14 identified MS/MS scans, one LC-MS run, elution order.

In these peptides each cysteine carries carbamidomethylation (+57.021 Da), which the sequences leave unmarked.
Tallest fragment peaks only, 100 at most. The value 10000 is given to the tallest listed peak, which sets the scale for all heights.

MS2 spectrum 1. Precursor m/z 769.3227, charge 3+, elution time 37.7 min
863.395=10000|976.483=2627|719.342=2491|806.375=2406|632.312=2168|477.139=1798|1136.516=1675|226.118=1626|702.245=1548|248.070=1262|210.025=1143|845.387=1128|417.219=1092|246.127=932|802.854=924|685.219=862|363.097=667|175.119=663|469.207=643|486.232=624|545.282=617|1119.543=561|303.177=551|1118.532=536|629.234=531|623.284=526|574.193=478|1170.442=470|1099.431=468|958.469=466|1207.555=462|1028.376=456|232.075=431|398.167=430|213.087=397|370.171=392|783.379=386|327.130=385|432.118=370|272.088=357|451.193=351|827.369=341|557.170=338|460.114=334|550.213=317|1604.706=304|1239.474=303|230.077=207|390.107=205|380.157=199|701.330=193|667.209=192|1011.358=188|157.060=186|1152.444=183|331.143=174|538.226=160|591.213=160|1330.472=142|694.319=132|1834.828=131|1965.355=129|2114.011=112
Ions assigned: 175.119 is y1 +R; 303.177 is y2 +Q; 417.219 is y3 +N; 545.282 is y4 +Q; 632.312 is y5 +S; 719.342 is y6 +S; 806.375 is y7 +S; 863.395 is y8 +G; 976.483 is y9 +L; 1136.516 is y10 +C; 1207.555 is y11 +A; 1604.706 is y16; 802.854 is y16++; 248.070 is b2 +SC; 363.097 is b3 +D; 477.139 is b4 +N; 574.193 is b5 +P; 702.245 is b6 +Q; 1028.376 is b10; 1170.442 is b12 +AA; 1330.472 is b13 +C; 701.330 is y6-H2O; 845.387 is y8-H2O; 958.469 is y9-H2O; 460.114 is b4-NH3; 557.170 is b5-NH3; 685.219 is b6-NH3; 1011.358 is b10-NH3; 1152.444 is b12-H2O; 213.087 is internal PD; 226.118 is internal PQ; 230.077 is internal DN; 232.075 is internal AC; 327.130 is internal DNP; 331.143 is internal CLG; 390.107 is internal CDN; 398.167 is internal QPDG; 469.207 is internal PDGGAA
Proposed peptides:
1. SCDNPQPDGGAACLGSSSQNQR (almost certain)

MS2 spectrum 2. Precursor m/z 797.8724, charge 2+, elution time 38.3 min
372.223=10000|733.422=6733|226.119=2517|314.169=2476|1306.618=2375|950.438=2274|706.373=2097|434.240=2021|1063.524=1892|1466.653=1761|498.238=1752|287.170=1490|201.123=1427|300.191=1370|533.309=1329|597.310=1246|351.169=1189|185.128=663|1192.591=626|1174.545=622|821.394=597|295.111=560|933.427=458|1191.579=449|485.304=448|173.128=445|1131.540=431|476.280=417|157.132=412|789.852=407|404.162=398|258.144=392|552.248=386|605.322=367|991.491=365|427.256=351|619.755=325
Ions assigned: 476.280 is y4; 605.322 is y5 +E; 706.373 is y6 +T; 821.394 is y7 +D; 950.438 is y8 +E; 1063.524 is y9 +L; 1191.579 is y10 +Q; 1306.618 is y11 +D; 1466.653 is y12 +C; 404.162 is b3 +KCD; 933.427 is y8-NH3; 1174.545 is y10-NH3; 1192.591 is y10 13C
Proposed peptides:
1. KCDQLEDTELTSR (almost certain)

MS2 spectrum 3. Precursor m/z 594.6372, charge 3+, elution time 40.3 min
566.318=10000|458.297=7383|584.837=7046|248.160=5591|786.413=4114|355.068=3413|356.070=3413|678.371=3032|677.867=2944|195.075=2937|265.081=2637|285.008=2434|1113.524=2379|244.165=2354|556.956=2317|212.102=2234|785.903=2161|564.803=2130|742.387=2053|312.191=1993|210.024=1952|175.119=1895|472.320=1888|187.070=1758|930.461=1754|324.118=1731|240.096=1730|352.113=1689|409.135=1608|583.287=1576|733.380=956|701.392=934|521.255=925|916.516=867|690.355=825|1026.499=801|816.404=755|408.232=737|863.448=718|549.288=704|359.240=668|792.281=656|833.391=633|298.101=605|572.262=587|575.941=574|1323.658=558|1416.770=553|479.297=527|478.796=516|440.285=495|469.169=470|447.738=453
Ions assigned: 248.160 is y2 +TK; 458.297 is y4 +PL; 478.796 is y8++; 584.837 is y10++ +PD; 677.867 is y12++ +GE; 742.387 is y13++ +E; 785.903 is y14++ +S; 212.102 is b2 +NP; 440.285 is y4-H2O; 733.380 is y13-H2O++; 195.075 is b2-NH3; 312.191 is internal TIP; 479.297 is y8++ 13C; 678.371 is y12++ 13C
Proposed peptides:
1. NPSEGEPDRQTIPLTK (highly likely)

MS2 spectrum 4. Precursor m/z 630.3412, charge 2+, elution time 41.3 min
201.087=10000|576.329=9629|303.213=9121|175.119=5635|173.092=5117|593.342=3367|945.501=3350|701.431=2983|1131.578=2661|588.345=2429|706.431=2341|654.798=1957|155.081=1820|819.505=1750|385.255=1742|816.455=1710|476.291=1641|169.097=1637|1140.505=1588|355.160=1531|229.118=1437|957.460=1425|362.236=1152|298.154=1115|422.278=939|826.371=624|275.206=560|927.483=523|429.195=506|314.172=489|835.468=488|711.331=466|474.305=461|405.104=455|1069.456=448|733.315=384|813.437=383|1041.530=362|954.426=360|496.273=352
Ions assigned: 175.119 is y1 +R; 303.213 is y2 +K; 588.345 is y5 +GLD; 701.431 is y6 +I; 816.455 is y7 +D; 945.501 is y8 +E; 1131.578 is y9 +W; 957.460 is b8; 927.483 is y8-H2O; 298.154 is b2-NH3
Proposed peptides:
1. KWEDIGLDKR (almost certain)

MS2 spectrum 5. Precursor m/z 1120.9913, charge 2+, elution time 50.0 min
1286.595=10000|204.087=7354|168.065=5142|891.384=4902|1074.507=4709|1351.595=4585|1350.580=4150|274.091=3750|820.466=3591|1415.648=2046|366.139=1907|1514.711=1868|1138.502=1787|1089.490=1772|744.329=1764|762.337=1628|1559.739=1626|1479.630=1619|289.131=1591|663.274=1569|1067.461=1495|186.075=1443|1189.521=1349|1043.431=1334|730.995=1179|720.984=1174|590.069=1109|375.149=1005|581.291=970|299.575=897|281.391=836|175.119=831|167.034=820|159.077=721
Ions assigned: 175.119 is y1 +R; 1067.461 is y9; 1138.502 is y10 +A; 1350.580 is y12 +PD; 1479.630 is y13 +E; 159.077 is b2 +SA; 375.149 is b4 +ES; 663.274 is b6 +CK; 762.337 is b7 +V; 891.384 is b8 +E; 1074.507 is y10-CH4SO; 1286.595 is y12-CH4SO; 744.329 is b7-H2O; 1351.595 is y12 13C
Proposed peptides:
1. SAESCKVEPDAGPCFGM(+15.99)VQR (highly likely)

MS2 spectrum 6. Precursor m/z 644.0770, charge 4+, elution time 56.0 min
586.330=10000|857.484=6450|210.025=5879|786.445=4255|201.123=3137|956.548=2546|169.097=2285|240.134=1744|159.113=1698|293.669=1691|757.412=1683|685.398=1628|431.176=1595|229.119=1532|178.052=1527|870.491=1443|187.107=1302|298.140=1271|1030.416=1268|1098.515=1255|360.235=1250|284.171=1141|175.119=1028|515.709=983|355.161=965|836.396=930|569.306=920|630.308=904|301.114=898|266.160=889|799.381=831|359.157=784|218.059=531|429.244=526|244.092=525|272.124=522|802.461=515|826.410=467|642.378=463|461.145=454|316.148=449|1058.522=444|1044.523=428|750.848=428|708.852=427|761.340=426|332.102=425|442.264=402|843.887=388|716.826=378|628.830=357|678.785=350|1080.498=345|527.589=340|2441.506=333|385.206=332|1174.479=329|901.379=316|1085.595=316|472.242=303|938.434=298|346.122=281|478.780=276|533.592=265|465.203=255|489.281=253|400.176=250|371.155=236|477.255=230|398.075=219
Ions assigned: 175.119 is y1 +R; 360.235 is y3 +KG; 489.281 is y4 +E; 586.330 is y5 +P; 293.669 is y5++; 685.398 is y6 +V; 786.445 is y7 +T; 857.484 is y8 +A; 429.244 is y8++; 956.548 is y9 +V; 478.780 is y9++; 1085.595 is y10 +E; 628.830 is y12++ +GN; 708.852 is y13++ +C; 187.107 is b2 +VS; 1044.523 is b10; 569.306 is y5-NH3; 169.097 is b2-H2O; 240.134 is b3-H2O; 159.113 is a2; 201.123 is internal TV; 218.059 is internal CG; 229.119 is internal DL; 244.092 is internal NE; 272.124 is internal AEA; 301.114 is internal GNE; 332.102 is internal CGN; 346.122 is internal TED; 359.157 is internal SAEA; 385.206 is internal AEAL; 442.264 is internal EALK; 461.145 is internal CGNE
Proposed peptides:
1. VSAEALKTEDLCGNEVATVPEKGR (almost certain)

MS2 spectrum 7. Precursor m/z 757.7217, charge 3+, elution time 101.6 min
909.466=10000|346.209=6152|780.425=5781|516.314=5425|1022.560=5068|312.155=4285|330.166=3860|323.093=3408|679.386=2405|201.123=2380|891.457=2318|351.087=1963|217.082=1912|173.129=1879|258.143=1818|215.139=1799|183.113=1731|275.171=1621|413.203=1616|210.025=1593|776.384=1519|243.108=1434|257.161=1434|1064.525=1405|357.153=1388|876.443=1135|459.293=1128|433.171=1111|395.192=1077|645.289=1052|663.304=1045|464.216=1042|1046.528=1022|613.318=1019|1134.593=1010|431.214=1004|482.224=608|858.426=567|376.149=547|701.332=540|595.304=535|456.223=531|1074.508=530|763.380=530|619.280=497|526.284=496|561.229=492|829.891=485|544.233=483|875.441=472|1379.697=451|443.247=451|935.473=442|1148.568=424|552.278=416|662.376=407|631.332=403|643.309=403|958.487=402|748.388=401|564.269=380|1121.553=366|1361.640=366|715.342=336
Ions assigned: 275.171 is y2 +QK; 346.209 is y3 +A; 459.293 is y4 +I; 516.314 is y5 +G; 780.425 is y7 +TY; 909.466 is y8 +E; 1022.560 is y9 +I; 201.123 is b2 +IS; 330.166 is b3 +E; 443.247 is b4 +L; 631.332 is b6 +TS; 1121.553 is b10; 257.161 is y2-H2O; 258.143 is y2-NH3; 891.457 is y8-H2O; 183.113 is b2-H2O; 312.155 is b3-H2O; 526.284 is b5-H2O; 613.318 is b6-H2O; 776.384 is b7-H2O; 173.129 is a2; 215.139 is internal LT; 217.082 is internal SE; 243.108 is internal NQ; 357.153 is internal NNQ; 431.214 is internal SELT; 456.223 is internal VNNQ; 464.216 is internal SYVN
Proposed peptides:
1. ISELTSYVNNQIETYGIAQK (almost certain)

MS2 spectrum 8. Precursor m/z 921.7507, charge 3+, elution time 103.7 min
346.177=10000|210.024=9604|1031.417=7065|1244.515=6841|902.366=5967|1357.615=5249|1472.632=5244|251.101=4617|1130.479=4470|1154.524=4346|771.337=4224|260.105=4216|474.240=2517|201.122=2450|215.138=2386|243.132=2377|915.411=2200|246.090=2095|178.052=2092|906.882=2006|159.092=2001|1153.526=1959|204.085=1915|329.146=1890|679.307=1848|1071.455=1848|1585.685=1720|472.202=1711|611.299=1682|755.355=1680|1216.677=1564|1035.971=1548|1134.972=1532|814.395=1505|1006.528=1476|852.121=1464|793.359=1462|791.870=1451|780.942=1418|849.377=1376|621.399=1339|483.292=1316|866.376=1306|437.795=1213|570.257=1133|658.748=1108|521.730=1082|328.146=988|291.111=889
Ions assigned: 346.177 is y3 +NGR; 474.240 is y4 +Q; 611.299 is y5 +H; 771.337 is y6 +C; 902.366 is y7 +M; 1031.417 is y8 +E; 1130.479 is y9 +V; 1244.515 is y10 +N; 1357.615 is y11 +L; 679.307 is y11++; 1472.632 is y12 +D; 793.359 is y13++ +L; 915.411 is y15++ +ED; 251.101 is b2 +YS; 906.882 is y15-NH3++; 1134.972 is y19-H2O++; 201.122 is internal SI; 215.138 is internal LE-CO; 243.132 is internal LE; 329.146 is internal NDV; 472.202 is internal LEND
Proposed peptides:
1. YSILENDVEDLDLNVEMCHQNGR (almost certain)

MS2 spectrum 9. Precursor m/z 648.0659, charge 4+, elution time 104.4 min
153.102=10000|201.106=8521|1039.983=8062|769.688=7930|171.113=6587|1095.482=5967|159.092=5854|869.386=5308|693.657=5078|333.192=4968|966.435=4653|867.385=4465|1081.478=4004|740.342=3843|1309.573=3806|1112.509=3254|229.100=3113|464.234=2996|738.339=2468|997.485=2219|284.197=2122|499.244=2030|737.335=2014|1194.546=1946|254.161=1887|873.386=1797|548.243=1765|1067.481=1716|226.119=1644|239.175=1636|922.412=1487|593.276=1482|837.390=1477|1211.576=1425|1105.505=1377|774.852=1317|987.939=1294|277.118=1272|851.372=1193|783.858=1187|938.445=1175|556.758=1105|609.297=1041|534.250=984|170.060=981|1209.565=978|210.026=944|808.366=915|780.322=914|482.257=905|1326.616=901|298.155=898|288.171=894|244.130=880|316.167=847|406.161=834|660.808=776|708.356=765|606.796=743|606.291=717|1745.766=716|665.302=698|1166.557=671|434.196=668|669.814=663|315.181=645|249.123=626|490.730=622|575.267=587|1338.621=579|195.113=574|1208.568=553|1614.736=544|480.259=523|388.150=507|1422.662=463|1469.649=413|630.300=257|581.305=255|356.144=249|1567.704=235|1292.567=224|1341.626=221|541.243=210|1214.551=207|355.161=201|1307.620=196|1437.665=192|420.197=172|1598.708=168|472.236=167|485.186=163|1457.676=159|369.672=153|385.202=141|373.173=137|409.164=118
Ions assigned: 333.192 is y2 +WK; 464.234 is y3 +M; 593.276 is y4 +E; 740.342 is y5 +F; 869.386 is y6 +E; 997.485 is y7 +K; 499.244 is y7++; 1112.509 is y8 +D; 556.758 is y8++; 1211.576 is y9 +V; 606.291 is y9++; 1469.649 is y11 +EE; 1598.708 is y12 +E; 171.113 is b2 +GL; 284.197 is b3 +L; 315.181 is y2-H2O; 316.167 is y2-NH3; 575.267 is y4-H2O; 851.372 is y6-H2O; 490.730 is y7-NH3++; 1095.482 is y8-NH3; 548.243 is y8-NH3++; 1194.546 is y9-NH3; 153.102 is b2-H2O; 201.106 is internal PM-CO; 229.100 is internal PM; 244.130 is internal DK; 249.123 is internal EF-CO; 254.161 is internal PR; 277.118 is internal EF; 355.161 is internal DKE-H2O; 356.144 is internal PEE; 373.173 is internal DKE; 385.202 is internal MPR; 388.150 is internal EFE-H2O; 406.161 is internal EFE; 480.259 is internal PRPE; 482.257 is internal PMPR; 485.186 is internal PEEE; 609.297 is internal PRPEE; 738.339 is internal PRPEEE; 159.092 is W immonium; 606.796 is y9++ 13C
Proposed peptides:
1. GLLPMPRPEEEEVDKEFEMWK (almost certain)

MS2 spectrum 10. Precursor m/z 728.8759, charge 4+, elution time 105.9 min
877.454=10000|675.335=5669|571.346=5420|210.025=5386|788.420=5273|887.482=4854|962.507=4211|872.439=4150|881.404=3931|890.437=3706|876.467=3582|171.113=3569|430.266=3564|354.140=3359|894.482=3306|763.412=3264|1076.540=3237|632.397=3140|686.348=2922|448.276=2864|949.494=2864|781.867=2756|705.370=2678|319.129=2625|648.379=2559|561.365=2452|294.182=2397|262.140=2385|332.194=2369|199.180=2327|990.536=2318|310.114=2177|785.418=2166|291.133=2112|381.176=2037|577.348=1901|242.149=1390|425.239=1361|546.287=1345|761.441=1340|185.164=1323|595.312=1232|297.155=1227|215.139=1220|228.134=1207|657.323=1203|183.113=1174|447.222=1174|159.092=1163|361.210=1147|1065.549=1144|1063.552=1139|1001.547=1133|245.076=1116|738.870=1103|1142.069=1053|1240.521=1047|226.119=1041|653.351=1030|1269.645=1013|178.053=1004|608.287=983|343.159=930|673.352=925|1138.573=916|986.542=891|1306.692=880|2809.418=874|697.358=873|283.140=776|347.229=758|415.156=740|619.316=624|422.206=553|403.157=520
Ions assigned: 332.194 is y3 +GQK; 447.222 is y4 +D; 546.287 is y5 +V; 675.335 is y6 +E; 788.420 is y7 +L; 887.482 is y8 +V; 986.542 is y9 +V; 228.134 is b2 +LN; 343.159 is b3 +D; 1063.552 is b9; 653.351 is b11++ +EI; 890.437 is b16++; 657.323 is y6-H2O; 159.092 is W immonium
Proposed peptides:
1. LNDGKWHLVEISSQGDFVVLEVDGQK (highly likely)

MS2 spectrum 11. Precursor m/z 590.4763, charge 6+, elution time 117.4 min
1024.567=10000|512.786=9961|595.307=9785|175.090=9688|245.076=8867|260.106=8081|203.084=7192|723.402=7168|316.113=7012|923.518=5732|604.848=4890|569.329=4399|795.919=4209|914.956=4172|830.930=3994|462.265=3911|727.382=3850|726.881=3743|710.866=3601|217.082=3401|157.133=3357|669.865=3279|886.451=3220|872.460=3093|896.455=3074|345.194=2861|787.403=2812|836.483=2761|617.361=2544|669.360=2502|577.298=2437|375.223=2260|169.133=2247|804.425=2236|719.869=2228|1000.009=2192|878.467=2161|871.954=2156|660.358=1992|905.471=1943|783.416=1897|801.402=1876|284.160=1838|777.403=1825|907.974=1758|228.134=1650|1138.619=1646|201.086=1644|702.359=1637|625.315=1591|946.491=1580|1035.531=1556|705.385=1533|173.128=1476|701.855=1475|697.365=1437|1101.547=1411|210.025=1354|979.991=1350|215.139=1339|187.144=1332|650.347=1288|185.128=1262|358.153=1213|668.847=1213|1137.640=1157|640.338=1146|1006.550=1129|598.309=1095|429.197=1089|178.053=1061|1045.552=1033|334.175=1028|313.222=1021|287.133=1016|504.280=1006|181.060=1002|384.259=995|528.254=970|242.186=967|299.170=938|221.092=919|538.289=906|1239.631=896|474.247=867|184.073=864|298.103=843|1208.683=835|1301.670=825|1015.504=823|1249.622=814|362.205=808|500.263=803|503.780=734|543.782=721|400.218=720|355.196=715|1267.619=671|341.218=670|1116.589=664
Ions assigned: 375.223 is y3 +LDK; 538.289 is y4 +Y; 595.307 is y5 +G; 723.402 is y6 +K; 362.205 is y6++; 836.483 is y7 +I; 923.518 is y8 +S; 462.265 is y8++; 1024.567 is y9 +T; 512.786 is y9++; 1137.640 is y10 +I; 569.329 is y10++; 1208.683 is y11 +A; 604.848 is y11++; 726.881 is y13++ +DE; 783.416 is y14++ +L; 203.084 is b2 +MA; 260.106 is b3 +G; 905.471 is b17++; 577.298 is y5-H2O; 705.385 is y6-H2O; 1006.550 is y9-H2O; 503.780 is y9-H2O++; 660.358 is y12-H2O++; 896.455 is b17-H2O++; 175.090 is a2; 157.133 is internal AI-CO; 185.128 is internal AI; 187.144 is internal IT-CO; 201.086 is internal EA; 215.139 is internal IT; 217.082 is internal DE-CO; 221.092 is internal YG; 228.134 is internal GLG; 242.186 is internal IK; 245.076 is internal DE; 298.103 is internal DEA-H2O; 299.170 is internal AGLG; 316.113 is internal DEA; 334.175 is internal GLY; 341.218 is internal GLGL; 358.153 is internal YGH; 429.197 is internal LDEA; 727.382 is y13++ 13C
Proposed peptides:
1. MAGLGLYGHYVRPHVGTYLDEAITSIKGYLDK (highly likely)

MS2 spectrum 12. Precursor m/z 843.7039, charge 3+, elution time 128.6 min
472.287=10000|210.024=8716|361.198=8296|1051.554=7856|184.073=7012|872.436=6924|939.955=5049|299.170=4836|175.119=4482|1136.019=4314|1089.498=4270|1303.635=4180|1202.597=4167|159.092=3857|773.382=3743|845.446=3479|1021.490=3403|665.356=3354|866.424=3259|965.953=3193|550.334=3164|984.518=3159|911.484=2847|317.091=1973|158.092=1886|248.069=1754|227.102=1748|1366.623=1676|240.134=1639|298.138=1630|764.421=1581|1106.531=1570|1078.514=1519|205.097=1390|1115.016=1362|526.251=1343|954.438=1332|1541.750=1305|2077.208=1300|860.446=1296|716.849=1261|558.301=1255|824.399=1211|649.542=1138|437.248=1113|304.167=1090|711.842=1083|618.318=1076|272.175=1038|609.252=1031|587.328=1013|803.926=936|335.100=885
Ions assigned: 175.119 is y1 +R; 437.248 is y3 +VY; 550.334 is y4 +I; 665.356 is y5 +D; 764.421 is y6 +V; 911.484 is y7 +F; 248.069 is b2 +SC; 335.100 is b3 +S; 158.092 is y1-NH3; 1089.498 is y18-NH3++; 317.091 is b3-H2O
Proposed peptides:
1. SCSFPEALDYGDM(+15.99)EFVDIVYR (highly likely)

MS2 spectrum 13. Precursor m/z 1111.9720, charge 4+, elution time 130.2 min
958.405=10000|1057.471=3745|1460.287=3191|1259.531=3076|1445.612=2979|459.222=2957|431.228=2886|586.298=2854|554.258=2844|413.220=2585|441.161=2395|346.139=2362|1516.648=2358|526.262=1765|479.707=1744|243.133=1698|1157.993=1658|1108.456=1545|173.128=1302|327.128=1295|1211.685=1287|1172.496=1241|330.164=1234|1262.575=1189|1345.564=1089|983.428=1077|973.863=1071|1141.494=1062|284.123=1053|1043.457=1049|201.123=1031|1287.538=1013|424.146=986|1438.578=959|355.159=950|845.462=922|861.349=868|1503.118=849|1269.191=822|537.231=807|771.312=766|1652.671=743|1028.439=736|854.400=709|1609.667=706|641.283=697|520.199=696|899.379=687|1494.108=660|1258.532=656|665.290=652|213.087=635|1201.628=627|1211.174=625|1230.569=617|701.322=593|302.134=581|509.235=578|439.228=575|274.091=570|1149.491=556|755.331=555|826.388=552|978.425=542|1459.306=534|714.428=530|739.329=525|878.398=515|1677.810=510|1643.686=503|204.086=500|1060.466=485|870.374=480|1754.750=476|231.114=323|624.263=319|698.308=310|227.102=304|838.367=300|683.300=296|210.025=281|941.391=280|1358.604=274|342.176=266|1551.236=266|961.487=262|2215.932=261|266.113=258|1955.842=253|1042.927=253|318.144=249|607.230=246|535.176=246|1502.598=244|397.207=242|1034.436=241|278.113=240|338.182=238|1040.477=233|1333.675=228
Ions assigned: 338.182 is y2 +YR; 439.228 is y3 +T; 586.298 is y4 +F; 701.322 is y5 +D; 861.349 is y6 +C; 958.405 is y7 +P; 479.707 is y7++; 1057.471 is y8 +V; 1172.496 is y9 +D; 1259.531 is y10 +S; 1445.612 is y11 +W; 1516.648 is y12 +A; 1754.750 is y14 +TH; 1955.842 is y16 +SN; 978.425 is y16++; 1042.927 is y17++ +E; 2215.932 is y18 +M; 1108.456 is y18++; 1157.993 is y19++ +V; 1287.538 is y21++ +CV; 1502.598 is y25++; 1652.671 is y29++; 346.139 is b3 +(-17.03)-QFS; 459.222 is b4 +L; 1028.439 is b9; 941.391 is y7-NH3; 1034.436 is y17-NH3++; 1149.491 is y19-NH3++; 1494.108 is y25-NH3++; 1643.686 is y29-H2O++; 231.114 is a2; 318.144 is a3; 431.228 is a4; 173.128 is internal SL-CO; 201.123 is internal SL; 213.087 is internal PD; 227.102 is internal EP; 243.133 is internal LE; 284.123 is internal SDV-H2O; 302.134 is internal SDV; 327.128 is internal PDN; 330.164 is internal SLE; 342.176 is internal NNI; 554.258 is internal PDNNI; 641.283 is internal PDNNIS
Proposed peptides:
1. (-17.03)-QFSLEPDNNISGGVEGEDCVVMESNTHAWSDVPCDFTYR (almost certain)

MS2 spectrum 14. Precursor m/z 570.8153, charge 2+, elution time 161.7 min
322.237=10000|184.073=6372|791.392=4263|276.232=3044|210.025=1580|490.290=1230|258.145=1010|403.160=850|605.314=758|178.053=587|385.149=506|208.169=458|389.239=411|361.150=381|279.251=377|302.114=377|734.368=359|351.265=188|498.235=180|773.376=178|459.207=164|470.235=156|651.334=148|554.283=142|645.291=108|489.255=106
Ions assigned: 651.334 is y5; 490.290 is b4; 605.314 is b5 +D; 734.368 is b6 +E; 489.255 is b8-NH3++
Proposed peptides:
1. RPHVDEFLK (highly likely)

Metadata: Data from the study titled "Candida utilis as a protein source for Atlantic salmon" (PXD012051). The sample originates from Salmo salar. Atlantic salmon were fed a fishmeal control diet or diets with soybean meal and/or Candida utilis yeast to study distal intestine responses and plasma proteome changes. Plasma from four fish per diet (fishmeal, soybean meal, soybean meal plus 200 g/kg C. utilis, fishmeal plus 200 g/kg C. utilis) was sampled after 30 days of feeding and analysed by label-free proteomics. Digested with trypsin. The mass spectrometer used for acquisition was Q Exactive.